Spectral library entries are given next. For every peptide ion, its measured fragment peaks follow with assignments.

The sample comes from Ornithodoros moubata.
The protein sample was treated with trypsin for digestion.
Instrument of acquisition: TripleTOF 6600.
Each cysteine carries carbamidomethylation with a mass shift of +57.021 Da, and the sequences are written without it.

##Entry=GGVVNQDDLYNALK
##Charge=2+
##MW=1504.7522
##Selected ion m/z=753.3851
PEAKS
- 101.070,9% (Q immonium)
- 129.100,6%
- 147.112,12% (y1)
- 183.149,7%
- 186.124,11% (a3)
- 211.145,11%
- 214.119,66% (b3)
- 260.197,12% (y2)
- 285.193,18% (a4)
- 299.173,14% (int(NAL))
- 311.138,6%
- 313.187,27% (b4)
- 324.228,7%
- 328.161,7%
- 331.236,9% (y3)
- 382.210,6%
- 410.208,12% (b5-NH3)
- 445.276,17% (y4)
- 538.262,10% (b6-NH3)
- 555.291,7% (b6)
- 608.340,20% (y5)
- 646.830,7% (y11++)
- 721.394,20%
- 797.360,7%
- 797.691,16%
- 835.051,8%
- 836.454,15% (y7)
- 905.428,7%
- 934.399,7%
- 946.457,6%
- 951.476,82% (y8)
- 1062.508,20% (y9-NH3)
- 1079.536,33% (y9)
- 1176.552,22% (y10-NH3)
- 1187.547,12%
- 1193.581,100% (y10)
- 1204.543,6%
- 1292.656,25% (y11)
- 1505.761,17% (prec)
- 2390.083,8%
$$$$
Est. probability: 0.99

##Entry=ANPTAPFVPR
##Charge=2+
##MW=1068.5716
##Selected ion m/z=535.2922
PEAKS
- 120.080,5% (F immonium)
- 129.101,3%
- 130.070,3%
- 136.074,4%
- 141.066,3%
- 147.111,3%
- 169.062,5% (b2-NH3)
- 173.128,3%
- 181.097,4% (int(PT-H2O))
- 183.113,3%
- 186.087,12% (b2)
- 199.109,6% (int(PT))
- 201.125,3%
- 234.124,3%
- 252.132,7% (int(PTA-H2O))
- 270.144,10% (int(PTA))
- 272.172,8% (y2)
- 308.188,4% (y5++)
- 339.164,3%
- 349.150,4%
- 366.174,3% (b4-H2O)
- 367.170,3%
- 420.196,5%
- 437.210,5% (b5-H2O)
- 438.201,4% (b5-NH3)
- 483.234,3%
- 503.284,3%
- 504.284,5%
- 581.258,3%
- 610.311,3%
- 615.362,61% (y5)
- 662.331,3%
- 686.398,20% (y6)
- 787.443,19% (y7)
- 797.430,8%
- 809.373,3%
- 845.418,3%
- 866.476,4%
- 884.498,100% (y8)
- 1009.514,3%
$$$$
Est. probability: 0.99